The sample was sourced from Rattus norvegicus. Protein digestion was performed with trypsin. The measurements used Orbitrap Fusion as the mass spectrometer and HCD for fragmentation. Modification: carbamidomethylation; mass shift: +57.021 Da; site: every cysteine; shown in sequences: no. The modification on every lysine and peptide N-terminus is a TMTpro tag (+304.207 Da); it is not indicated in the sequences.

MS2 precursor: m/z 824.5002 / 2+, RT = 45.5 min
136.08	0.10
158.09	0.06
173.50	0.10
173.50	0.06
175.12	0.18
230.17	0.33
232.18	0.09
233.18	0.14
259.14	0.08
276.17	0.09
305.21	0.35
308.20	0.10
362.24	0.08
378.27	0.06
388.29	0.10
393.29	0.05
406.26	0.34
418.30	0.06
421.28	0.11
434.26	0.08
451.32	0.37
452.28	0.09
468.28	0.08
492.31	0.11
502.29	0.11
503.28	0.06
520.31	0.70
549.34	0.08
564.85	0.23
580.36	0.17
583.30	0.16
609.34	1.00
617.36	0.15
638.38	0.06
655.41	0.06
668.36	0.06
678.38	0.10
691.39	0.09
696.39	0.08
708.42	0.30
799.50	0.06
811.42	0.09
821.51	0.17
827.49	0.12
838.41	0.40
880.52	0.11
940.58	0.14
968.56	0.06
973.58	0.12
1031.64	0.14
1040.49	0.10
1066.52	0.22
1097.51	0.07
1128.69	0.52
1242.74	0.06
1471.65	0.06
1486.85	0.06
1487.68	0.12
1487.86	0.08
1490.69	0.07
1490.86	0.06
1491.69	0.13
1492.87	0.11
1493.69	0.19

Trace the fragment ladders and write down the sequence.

The uncharged mass of the precursor at m/z 824.5002 (2+) is 1646.986 Da.

y series, C-terminal residue first, counted from water plus a proton (19.018):
y1 451.32: +432.30 = K(+304.21)
y2 580.36: +129.04 = E
y3 708.42: +128.06 = Q
y4 821.51: +113.09 = L/I
y6 1031.64: +210.13 = tentatively L/I + P, order unknown
y7 1128.69: +97.05 = P
y8 1242.74: +114.05 = N
Remainder from the last y ion to MH+: 405.25 = T with the terminal +304.21

Start at 1.007 (a proton) and follow the b series from the N-terminus:
b1 406.26: +405.25 = T with the terminal +304.21
b2 520.31: +114.05 = N
b3 617.36: +97.05 = P
b5 827.49: +210.13 = tentatively L/I + P, order unknown
b6 940.58: +113.09 = L/I
End of the b ladder to MH+ - H2O: 689.40 = residues left unassigned

What the steps support is TNP{210.13}LQEK; they leave the rest open. I and L are not distinguished.

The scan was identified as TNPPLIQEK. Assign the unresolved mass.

210.13 = PL (calculated 210.137)
Whole peptide: calculated 1646.985 Da, measured 1646.986.

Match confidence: confident
Fragment matches: {"cleaved tag": 305.21, "internal PPL": 308.20, "a1": 378.27, "b1": 406.26, "internal PPLI": 421.28, "y1": 451.32, "internal PLIQ": 452.28, "a2": 492.31, "b2-H2O": 502.29, "b2-NH3": 503.28, "b2": 520.31, "internal PPLIQ": 549.34, "y7(2+)": 564.85, "y2": 580.36, "b3": 617.36, "internal PPLIQE": 678.38, "y3-NH3": 691.39, "y3": 708.42, "a5": 799.50, "y4": 821.51, "b5": 827.49, "b6": 940.58, "y6": 1031.64, "y7": 1128.69, "y8": 1242.74}